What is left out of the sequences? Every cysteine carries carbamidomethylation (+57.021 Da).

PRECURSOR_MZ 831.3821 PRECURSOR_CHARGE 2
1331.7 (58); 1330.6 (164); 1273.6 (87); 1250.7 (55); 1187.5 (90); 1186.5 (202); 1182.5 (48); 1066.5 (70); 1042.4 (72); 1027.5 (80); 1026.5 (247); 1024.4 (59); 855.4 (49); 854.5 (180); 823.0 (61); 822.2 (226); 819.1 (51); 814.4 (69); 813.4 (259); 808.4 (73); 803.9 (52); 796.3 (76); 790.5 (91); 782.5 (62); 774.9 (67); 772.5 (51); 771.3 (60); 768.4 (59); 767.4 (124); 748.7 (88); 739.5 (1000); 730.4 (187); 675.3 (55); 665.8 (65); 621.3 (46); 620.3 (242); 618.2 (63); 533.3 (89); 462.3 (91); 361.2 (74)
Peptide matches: {"LAFGSCGDSFSATSVR": "99%"}
Mods: only the fixed ones
Elemental formula: C70H108N20O25S
Mass error: -1.1 ppm
Matched intensity: 77%
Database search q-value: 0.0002
Precursor neutral mass: 1660.750 Da
Stretches of unproven order: G7-D8, T13-R16
Assigned peaks: 462.3 y4, 533.3 y5, 618.2 b6-H2O, 620.3 y6, 621.3 y6 M+1, 665.8 y13²⁺, 675.3 b7-H2O, 730.4 y14-H2O²⁺, 739.5 y14²⁺, 767.4 y7, 768.4 y7 M+1, 774.9 y15²⁺, 808.4 b8, 822.2 precursor-H2O²⁺, 854.5 y8, 855.4 y8 M+1, 1024.4 b10-H2O, 1026.5 y10, 1027.5 y10 M+1, 1042.4 b10, 1182.5 b12-H2O, 1186.5 y11, 1187.5 y11 M+1, 1273.6 y12, 1330.6 y13, 1331.7 y13 M+1

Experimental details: Only two runs are present: one labelled as a control and one labelled 'PDSSalt', probably a salt treatment or a different sample type. For digestion, trypsin was used. Peptide fragmentation: CID. MS2 resolution: low (0.5 m/z tolerance).